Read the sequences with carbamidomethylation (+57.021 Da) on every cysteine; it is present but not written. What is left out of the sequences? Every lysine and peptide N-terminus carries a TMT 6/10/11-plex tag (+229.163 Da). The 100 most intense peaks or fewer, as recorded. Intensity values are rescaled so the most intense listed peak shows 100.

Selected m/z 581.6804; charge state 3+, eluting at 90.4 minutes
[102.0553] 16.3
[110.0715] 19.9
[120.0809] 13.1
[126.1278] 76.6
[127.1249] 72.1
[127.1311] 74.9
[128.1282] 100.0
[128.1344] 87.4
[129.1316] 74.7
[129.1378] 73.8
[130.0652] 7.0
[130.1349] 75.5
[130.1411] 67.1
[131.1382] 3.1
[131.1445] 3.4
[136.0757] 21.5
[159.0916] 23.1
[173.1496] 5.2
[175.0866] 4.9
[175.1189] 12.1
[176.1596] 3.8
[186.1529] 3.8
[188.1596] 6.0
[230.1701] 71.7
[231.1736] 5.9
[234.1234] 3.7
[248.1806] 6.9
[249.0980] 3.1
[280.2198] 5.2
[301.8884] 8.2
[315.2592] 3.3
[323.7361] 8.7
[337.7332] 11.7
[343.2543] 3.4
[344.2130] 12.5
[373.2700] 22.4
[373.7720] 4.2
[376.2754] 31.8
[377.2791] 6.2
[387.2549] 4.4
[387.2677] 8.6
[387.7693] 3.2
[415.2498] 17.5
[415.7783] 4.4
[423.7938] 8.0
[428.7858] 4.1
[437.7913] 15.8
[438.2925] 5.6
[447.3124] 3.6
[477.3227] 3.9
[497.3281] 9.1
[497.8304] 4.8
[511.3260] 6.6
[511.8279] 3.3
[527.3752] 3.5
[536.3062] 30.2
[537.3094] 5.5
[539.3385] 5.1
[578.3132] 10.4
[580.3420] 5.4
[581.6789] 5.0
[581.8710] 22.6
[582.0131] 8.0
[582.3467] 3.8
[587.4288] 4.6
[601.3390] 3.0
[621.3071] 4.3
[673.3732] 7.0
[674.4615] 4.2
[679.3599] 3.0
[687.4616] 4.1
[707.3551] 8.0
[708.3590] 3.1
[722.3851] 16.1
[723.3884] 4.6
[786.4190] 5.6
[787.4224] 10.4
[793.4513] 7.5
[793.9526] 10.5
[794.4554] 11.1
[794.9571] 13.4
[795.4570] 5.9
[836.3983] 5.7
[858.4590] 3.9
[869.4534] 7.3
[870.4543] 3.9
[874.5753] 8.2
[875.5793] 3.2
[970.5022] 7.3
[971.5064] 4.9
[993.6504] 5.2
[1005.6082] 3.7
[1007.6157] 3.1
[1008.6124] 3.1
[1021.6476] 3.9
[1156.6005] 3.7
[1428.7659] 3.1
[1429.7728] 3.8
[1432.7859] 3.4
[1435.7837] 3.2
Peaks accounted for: immonium F 120.0809, reporter ion 126.1278, reporter ion 127.1249, reporter ion 127.1311, reporter ion 128.1282, reporter ion 128.1344, reporter ion 129.1316, reporter ion 129.1378, reporter ion 130.1349, reporter ion 130.1411, reporter ion 131.1382, reporter ion 131.1445, immonium W 159.0916, whole tag 230.1701, whole tag 13C 231.1736, b2^2+ 337.7332, y1 376.2754, y1 13C 377.2791, b3^2+ 387.2677, b3^2+ 13C 387.7693, b4-H2O^2+ 428.7858, b4^2+ 437.7913, b4^2+ 13C 438.2925, b5^2+ 511.3260, b5^2+ 13C 511.8279, y2 536.3062, y2 13C 537.3094, prec^3+ 581.6789, prec^3+ 13C 582.0131, prec^3+ 13C2 582.3467, b1 587.4288, b2 674.4615, y3 722.3851, y3 13C 723.3884, y4 869.4534, y4 13C 870.4543, b4 874.5753, b4 13C 875.5793, y5 970.5022, y5 13C 971.5064, a5 993.6504, b5 1021.6476, y7 1156.6005
Sequence: KSVTFWCK
Conf.: confident
Formula: C73[13C]12H134N15[15N]3O18S | Error: +2.1 ppm | Share of listed intensity explained: 72% | Cleavages seen: 7 of 7 | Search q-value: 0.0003 | Source protein: Titin (Ttn, A2ASS6) | Location: 14538-14545 | Neutral mass: 1742.019 Da

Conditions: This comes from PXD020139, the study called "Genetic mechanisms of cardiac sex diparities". The sample was prepared from Mus musculus. Sample conditions: material: heart; mixed conditions: sexes and strains or genotypes in one TMT set; fraction: 3. Digestion enzyme: trypsin. Note that the data were acquired on Q Exactive HF with HCD fragmentation.